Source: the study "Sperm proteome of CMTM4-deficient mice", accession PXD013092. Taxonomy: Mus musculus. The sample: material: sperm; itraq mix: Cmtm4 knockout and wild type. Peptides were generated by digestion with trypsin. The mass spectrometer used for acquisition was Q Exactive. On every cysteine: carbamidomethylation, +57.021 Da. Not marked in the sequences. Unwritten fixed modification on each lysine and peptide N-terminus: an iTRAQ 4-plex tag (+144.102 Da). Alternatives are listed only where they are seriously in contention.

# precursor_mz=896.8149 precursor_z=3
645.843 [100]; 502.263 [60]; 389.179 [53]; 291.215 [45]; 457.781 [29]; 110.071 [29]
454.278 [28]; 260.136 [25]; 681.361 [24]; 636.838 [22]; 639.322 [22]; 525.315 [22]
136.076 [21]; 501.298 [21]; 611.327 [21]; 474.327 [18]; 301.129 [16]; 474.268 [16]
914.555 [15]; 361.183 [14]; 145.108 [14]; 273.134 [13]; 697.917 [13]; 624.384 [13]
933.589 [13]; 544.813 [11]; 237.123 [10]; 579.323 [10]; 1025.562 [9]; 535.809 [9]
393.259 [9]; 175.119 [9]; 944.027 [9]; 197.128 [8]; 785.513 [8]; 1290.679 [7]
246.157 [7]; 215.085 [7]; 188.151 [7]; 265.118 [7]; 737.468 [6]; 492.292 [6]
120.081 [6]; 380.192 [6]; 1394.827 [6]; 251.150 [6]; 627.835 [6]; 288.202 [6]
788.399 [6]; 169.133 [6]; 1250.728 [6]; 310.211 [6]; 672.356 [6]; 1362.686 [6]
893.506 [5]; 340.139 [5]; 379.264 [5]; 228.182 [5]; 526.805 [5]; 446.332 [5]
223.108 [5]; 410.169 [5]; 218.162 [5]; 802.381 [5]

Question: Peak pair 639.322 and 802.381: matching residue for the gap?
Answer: Difference 163.059, in line with tyrosine (Y) (residue mass 163.063).

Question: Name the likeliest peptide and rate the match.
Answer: DELHYTYLDTFGRPVIVAYK, probability 99%

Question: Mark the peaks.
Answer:
* 291.215 = y1+
* 454.278 = y2+
* 525.315 = y3+
* 624.384 = y4+
* 737.468 = y5+
* 933.589 = y7+
* 1394.827 = y11+
* 697.917 = y11++
* 893.506 = y14++
* 944.027 = y15++
* 1025.562 = y16++
* 260.136 = b1+
* 389.179 = b2+
* 502.263 = b3+
* 639.322 = b4+
* 802.381 = b5+
* 361.183 = a2+
* 474.268 = a3+
* 611.327 = a4+
* 169.133 = internal PV-CO
* 197.128 = internal PV
* 237.123 = internal YT-CO
* 251.150 = internal LH
* 265.118 = internal YT
* 273.134 = internal HY-CO
* 301.129 = internal HY
* 310.211 = internal PVI
* 380.192 = internal ELH
* 110.071 = Imm-H
* 120.081 = Imm-F
* 136.076 = Imm-Y
* 145.108 = intact tag

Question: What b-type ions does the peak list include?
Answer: b1, b2, b3, b4 and b5.

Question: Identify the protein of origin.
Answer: Dolichyl-diphosphooligosaccharide--protein glycosyltransferase subunit 1 (Rpn1, Q91YQ5), residues 395 to 414.

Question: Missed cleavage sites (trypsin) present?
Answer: Missed sites: 0.